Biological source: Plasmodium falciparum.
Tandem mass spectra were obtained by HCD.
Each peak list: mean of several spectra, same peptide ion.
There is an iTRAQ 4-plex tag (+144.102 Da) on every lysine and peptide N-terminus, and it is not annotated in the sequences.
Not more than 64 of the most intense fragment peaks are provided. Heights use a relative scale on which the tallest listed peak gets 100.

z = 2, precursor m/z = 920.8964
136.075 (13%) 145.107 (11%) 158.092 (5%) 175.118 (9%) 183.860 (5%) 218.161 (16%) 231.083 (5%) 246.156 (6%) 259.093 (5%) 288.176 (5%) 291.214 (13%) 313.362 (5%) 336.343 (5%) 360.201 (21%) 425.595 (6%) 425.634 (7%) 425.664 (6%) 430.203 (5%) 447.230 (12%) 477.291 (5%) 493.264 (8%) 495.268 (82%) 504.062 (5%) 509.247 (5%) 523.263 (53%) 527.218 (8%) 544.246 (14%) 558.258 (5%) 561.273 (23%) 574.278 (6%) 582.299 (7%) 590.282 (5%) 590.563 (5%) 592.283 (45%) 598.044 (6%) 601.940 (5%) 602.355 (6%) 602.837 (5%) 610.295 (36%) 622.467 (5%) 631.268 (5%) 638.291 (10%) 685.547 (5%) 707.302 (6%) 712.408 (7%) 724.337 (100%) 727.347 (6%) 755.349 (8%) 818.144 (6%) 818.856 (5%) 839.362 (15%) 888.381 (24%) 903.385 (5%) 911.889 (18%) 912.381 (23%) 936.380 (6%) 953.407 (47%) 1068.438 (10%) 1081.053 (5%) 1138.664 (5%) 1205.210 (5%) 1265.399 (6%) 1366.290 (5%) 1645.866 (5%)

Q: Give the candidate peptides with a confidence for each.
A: TNYSYDNDYNQGSR
P(correct): 0.99

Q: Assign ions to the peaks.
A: y1 (175.12) | y4 (447.23) | y5 (561.27) | y6 (724.34) | y7 (839.36) | y8 (953.41) | y9 (1068.44) | b1 (246.16) | b2 (360.20) | b3 (523.26) | b4 (610.30) | b6 (888.38) | y1-NH3 (158.09) | y4-NH3 (430.20) | y5-NH3 (544.25) | y6-NH3 (707.30) | y8-NH3 (936.38) | b4-H2O (592.28) | b5-H2O (755.35) | a1 (218.16) | a3 (495.27) | a4 (582.30) | parent-H2O++ (911.89) | parent-NH3++ (912.38) | imm(Y) (136.08) | whole tag (145.11)

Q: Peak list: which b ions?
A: b1, b2, b3, b4 and b6.

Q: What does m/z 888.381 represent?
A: m/z 888.381 represents b6, namely the first 6 residues (TNYSYD), charge 1+.

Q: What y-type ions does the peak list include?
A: y1, y4, y5, y6, y7, y8 and y9.